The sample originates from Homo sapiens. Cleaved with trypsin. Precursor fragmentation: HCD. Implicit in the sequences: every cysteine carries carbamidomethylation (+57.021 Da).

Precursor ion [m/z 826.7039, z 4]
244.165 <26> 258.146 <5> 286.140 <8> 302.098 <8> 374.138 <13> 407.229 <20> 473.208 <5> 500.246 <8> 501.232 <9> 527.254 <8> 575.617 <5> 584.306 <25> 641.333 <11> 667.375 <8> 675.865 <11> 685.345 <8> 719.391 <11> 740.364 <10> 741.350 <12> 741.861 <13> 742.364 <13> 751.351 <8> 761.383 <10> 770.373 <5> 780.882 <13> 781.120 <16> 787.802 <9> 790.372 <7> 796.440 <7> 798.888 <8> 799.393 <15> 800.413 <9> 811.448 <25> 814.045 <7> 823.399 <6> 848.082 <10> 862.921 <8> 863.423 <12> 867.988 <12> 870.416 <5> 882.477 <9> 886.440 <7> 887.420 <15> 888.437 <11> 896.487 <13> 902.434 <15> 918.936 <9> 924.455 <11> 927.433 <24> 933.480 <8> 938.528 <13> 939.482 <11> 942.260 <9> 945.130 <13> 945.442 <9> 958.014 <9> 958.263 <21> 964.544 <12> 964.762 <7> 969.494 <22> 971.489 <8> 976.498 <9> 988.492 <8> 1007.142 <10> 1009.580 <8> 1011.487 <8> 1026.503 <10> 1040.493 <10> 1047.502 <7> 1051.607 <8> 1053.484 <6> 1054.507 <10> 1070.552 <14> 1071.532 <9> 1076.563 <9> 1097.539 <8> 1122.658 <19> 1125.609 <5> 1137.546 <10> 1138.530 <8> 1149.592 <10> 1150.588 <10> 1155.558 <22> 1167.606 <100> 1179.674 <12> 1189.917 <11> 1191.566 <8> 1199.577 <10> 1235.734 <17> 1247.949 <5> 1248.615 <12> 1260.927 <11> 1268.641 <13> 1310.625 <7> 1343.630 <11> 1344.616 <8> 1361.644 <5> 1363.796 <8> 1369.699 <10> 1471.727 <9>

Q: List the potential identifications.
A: LASPELERLIIQSNGLVTTTPTSSQFLYPK
Est. probability: 99%

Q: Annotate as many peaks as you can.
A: y2+ (244.165), internal PTS (286.140), y3+ (407.229), internal PTSSQ (501.232), y10++ (584.306), y5+ (667.375), y12++ (685.345), b15++ (811.448), b16++ (867.988), y7+ (882.477), b8+ (896.487), y8+ (969.494), b9+ (1009.580), y19-NH3++ (1026.503), y9+ (1070.552), b10+ (1122.658), y10-H2O+ (1149.592), y10-NH3+ (1150.588), y10+ (1167.606), b11+ (1235.734), y11+ (1268.641), b12+ (1363.796), y12+ (1369.699)

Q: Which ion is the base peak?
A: What appears at m/z 1167.606 is y10+, namely the last 10 residues (PTSSQFLYPK), charge 1+.

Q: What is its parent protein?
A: Transcription factor JunD (JUND, P17535), residues 98 to 127.